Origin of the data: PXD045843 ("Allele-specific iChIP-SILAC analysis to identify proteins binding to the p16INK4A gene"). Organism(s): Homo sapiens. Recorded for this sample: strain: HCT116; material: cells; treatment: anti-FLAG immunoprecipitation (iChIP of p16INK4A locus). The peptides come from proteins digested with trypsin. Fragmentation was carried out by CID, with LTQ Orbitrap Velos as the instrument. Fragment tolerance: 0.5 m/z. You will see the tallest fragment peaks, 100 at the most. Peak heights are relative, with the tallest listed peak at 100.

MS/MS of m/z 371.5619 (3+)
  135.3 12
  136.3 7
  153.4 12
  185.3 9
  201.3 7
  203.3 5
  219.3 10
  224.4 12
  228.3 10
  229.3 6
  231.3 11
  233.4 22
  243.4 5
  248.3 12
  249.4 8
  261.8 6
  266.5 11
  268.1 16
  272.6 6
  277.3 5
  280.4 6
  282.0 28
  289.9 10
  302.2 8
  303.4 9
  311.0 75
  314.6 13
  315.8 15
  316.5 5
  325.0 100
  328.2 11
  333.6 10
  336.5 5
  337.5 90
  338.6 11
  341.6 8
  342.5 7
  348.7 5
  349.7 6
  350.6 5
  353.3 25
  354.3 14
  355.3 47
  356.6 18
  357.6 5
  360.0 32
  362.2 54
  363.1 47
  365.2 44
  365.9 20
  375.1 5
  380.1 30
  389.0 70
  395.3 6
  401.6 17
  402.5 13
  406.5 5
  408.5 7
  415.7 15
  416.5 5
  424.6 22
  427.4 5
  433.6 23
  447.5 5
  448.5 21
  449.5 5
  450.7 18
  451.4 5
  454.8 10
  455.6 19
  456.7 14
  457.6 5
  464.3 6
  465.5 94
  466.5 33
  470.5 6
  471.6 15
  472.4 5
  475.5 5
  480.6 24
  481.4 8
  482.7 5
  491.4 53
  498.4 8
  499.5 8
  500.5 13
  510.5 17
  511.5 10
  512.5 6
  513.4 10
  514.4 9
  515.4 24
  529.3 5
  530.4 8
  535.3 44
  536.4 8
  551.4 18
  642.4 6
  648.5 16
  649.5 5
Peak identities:
| m/z | ion |
|---|---|
| 153.4 | y1 or b3(2+) |
| 248.3 | b2 or y2-18 |
| 266.5 | y2 |
| 289.9 | y5(2+) |
| 325.0 | b6(2+) |
| 337.5 | y3 |
| 365.9 | precursor-18(3+) |
| 389.0 | b7(2+) |
| 424.6 | b8(2+) or y8-18(2+) |
| 433.6 | y8(2+) |
| 465.5 | y4 |
| 466.5 | y4 iso1 |
| 500.5 | y9(2+) |
| 535.3 | b5 |
| 536.4 | b5 iso1 |
| 648.5 | b6 |
| 649.5 | b6 iso1 |
Hits:
#1 LK(+6)GDDLQAIK(+6) (98%)
PTMs: a heavy SILAC label on K2 and a heavy SILAC label on K10 | Elemental formula: C36[13C]12H85N13O16 | Theoretical neutral mass: 1111.6640 Da | Precursor error: -0.1 ppm | Explained intensity: 34% | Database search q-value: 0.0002 | Measured neutral mass: 1111.664 Da